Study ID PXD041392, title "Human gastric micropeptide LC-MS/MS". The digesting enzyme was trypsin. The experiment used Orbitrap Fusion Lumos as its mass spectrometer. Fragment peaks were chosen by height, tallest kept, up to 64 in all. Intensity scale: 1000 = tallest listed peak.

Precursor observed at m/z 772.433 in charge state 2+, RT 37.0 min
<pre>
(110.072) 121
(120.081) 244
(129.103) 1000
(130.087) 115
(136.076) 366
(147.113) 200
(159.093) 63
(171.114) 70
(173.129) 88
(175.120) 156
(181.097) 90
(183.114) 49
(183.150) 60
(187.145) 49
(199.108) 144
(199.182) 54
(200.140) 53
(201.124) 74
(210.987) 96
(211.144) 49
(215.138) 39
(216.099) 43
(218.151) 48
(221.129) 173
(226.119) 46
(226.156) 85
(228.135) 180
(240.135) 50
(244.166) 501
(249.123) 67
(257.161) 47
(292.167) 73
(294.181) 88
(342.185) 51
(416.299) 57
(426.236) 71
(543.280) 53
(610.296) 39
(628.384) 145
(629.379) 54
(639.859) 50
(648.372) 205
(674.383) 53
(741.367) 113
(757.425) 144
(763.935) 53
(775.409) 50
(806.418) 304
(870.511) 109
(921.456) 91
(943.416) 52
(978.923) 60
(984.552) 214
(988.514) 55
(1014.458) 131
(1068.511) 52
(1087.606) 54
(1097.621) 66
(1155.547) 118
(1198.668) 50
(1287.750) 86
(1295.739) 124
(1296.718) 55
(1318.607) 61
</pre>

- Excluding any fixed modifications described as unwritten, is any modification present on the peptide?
  None.

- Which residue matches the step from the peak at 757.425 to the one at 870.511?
  A gap of 113.086 fits leucine or isoleucine (L/I), residue mass 113.084.

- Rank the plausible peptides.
  TFPTINIEPDIKR
Assignment confidence: very high
Other candidates: none

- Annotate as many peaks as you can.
  120.081 is Imm-F, 175.120 is y1, 221.129 is a2, 249.123 is b2, 416.299 is y3, 426.236 is int(PTIN), 628.384 is y5, 639.859 is y11-NH3++, 648.372 is y11++, 757.425 is y6, 870.511 is y7, 984.552 is y8, 1097.621 is y9, 1198.668 is y10, 1295.739 is y11
Looks chimeric with: GAVYSFDPVGSYQR [z=2] - 228.135 is b3, 610.296 is y5, 806.418 is y7, 1068.511 is y9, 1155.547 is y10, 1318.607 is y11